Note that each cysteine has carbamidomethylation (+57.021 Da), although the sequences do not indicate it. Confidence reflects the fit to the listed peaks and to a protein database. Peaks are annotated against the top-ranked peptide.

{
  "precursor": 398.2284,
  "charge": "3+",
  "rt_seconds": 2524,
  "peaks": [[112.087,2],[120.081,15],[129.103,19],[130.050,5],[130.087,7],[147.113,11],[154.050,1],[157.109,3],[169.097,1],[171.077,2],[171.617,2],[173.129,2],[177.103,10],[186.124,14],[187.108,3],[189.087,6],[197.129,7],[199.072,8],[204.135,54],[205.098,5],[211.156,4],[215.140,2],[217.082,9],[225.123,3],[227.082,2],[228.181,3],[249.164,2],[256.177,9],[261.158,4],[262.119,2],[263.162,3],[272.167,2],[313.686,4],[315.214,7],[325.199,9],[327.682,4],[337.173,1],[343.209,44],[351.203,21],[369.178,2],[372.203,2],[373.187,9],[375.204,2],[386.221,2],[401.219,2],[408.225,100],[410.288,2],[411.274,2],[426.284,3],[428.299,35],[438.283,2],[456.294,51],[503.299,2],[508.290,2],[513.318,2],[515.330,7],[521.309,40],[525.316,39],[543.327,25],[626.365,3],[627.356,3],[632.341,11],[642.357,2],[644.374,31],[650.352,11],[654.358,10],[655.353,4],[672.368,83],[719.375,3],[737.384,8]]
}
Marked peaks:
* 147.113 = y1
* 204.135 = y2
* 351.203 = y3
* 408.225 = y4
* 521.309 = y5
* 261.158 = y5++
* 650.352 = y6
* 737.384 = y7
* 256.177 = b2
* 343.209 = b3
* 456.294 = b4
* 543.327 = b5
* 272.167 = b5++
* 672.368 = b6
* 129.103 = y1-H2O
* 130.087 = y1-NH3
* 186.124 = y2-H2O
* 187.108 = y2-NH3
* 632.341 = y6-H2O
* 719.375 = y7-H2O
* 325.199 = b3-H2O
* 438.283 = b4-H2O
* 525.316 = b5-H2O
* 263.162 = b5-H2O++
* 654.358 = b6-H2O
* 327.682 = b6-H2O++
* 228.181 = a2
* 315.214 = a3
* 428.299 = a4
* 515.330 = a5
* 644.374 = a6
* 177.103 = internal GF-CO
* 189.087 = internal SE-CO
* 199.072 = internal SE-H2O
* 205.098 = internal GF
* 217.082 = internal SE
* 262.119 = internal GFG
* 375.204 = internal IGFG
* 112.087 = imm R-NH3
* 120.081 = imm F
Peptide: RVSLSEIGFGK
Conf.: 99%
Molecular formula: C53H89N15O16
Calculated mass: 1191.6612 Da
Share of listed intensity explained: 90%
Bonds covered: 9 of 10
Taxon: Homo sapiens
Measured neutral mass: 1191.663 Da

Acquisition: Sample from Homo sapiens. Peptides were generated by digestion with trypsin. Dissociation method: HCD.